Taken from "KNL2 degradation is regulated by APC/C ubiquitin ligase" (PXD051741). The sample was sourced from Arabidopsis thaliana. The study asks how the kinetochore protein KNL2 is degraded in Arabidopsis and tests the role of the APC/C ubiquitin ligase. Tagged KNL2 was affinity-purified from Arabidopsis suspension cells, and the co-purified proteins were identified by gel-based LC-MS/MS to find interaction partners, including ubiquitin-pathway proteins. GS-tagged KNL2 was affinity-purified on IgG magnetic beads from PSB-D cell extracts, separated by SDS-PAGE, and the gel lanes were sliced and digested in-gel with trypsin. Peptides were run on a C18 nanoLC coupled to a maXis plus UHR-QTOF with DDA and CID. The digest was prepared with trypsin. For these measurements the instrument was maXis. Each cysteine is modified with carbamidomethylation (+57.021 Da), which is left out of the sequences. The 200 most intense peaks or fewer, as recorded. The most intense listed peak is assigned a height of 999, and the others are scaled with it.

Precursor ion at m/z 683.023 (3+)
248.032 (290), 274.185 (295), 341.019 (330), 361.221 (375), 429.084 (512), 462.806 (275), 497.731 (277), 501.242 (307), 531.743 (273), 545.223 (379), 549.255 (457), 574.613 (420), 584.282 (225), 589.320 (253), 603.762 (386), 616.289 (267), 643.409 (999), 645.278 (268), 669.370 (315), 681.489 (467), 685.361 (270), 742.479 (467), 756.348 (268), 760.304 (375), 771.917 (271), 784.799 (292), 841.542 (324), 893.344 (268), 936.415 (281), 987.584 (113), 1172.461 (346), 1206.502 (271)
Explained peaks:
ion	m/z
y5	643.409
y6	742.479
y7	841.542
b10	1206.502
y13-NH3²⁺	771.917
ID: VSDWNESLQM[Oxidation]VVLELIR
Est. probability: 0.60
Measured neutral mass: 2046.047 Da